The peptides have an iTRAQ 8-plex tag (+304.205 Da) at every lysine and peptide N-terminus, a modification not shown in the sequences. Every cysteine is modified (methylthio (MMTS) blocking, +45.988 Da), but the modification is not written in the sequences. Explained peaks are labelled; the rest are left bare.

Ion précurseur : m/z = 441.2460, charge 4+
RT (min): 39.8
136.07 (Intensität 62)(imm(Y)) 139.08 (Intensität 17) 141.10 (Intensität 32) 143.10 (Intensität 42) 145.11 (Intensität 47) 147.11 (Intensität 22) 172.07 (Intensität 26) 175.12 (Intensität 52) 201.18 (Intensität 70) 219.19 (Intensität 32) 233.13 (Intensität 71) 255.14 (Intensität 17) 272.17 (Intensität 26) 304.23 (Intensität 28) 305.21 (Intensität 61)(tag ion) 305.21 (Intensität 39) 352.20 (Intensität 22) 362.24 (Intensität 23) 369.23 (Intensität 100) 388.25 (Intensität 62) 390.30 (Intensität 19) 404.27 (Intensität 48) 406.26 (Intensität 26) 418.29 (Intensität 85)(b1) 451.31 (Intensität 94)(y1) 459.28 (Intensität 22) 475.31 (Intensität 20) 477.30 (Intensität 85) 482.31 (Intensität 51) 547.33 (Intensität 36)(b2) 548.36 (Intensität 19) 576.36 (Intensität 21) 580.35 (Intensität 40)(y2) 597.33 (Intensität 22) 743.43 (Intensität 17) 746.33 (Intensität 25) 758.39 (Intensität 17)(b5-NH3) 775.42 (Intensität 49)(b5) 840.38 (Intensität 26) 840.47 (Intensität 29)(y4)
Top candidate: LENGGFPYEK
Certainty: 0.99
PTMs: only the fixed ones
Theoretical neutral mass: 1760.9559 Da
Precursor mass error: -0.5 ppm
Cleavages seen: 6 of 9
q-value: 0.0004
Source protein: Migration and invasion enhancer 1 (MIEN1, Q9BRT3)
Species: Homo sapiens
Order not shown by the fragments: N3-G5, P7-Y8

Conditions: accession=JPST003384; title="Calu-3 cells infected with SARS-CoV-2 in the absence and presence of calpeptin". Sample species: Homo sapiens. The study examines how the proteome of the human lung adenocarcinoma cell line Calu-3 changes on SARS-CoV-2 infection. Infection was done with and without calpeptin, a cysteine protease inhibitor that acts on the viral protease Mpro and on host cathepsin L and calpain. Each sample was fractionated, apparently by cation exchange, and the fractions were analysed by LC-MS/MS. Cell lysate proteins digested and fractionated (apparently cation exchange, CEX fractions); 85 min LC gradient on a TripleTOF 5600. Conditions of this sample: strain: Calu-3; material: cells. Enzyme: trypsin. Spectra were acquired on TripleTOF 5600.